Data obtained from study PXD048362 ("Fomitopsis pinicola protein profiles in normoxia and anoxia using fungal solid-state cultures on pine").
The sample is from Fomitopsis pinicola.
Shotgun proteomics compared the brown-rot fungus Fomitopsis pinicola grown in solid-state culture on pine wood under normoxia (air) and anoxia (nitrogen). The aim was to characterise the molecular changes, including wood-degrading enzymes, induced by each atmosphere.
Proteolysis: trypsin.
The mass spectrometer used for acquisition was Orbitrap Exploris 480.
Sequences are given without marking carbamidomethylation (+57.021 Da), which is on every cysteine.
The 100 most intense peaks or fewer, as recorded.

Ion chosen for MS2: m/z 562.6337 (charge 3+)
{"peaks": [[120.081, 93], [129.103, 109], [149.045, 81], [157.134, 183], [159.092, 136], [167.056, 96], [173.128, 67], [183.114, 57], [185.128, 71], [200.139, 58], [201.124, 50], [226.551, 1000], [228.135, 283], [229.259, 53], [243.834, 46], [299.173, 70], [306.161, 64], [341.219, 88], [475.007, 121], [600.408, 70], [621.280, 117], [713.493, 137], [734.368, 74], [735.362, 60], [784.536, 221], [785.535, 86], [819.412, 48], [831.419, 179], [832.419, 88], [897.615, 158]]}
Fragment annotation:
- y2 +MR, 306.16
- y4 +WE, 621.28
- y5 +L, 734.37
- y6 +P, 831.42
- b2 +AL, 185.13
- a2, 157.13
- immonium W, 159.09
- y6 isotope, 832.42
Sequences that fit:
#1 ALQDKLWPLWEMR - 90%
PTMs: none
Calculated mass: 1684.8759 Da
Bonds covered: 5 of 12
Protein: Cytochrome P450 (FOMPIDRAFT_1158182, S8EG44)
Neutral mass: 1684.879 Da
Probable co-eluting peptide: LNLALVQILK, charge 2, m/z 562.87; its peaks: b2 228.14, b3 341.22, y5 600.41, y6 713.49, y8 897.62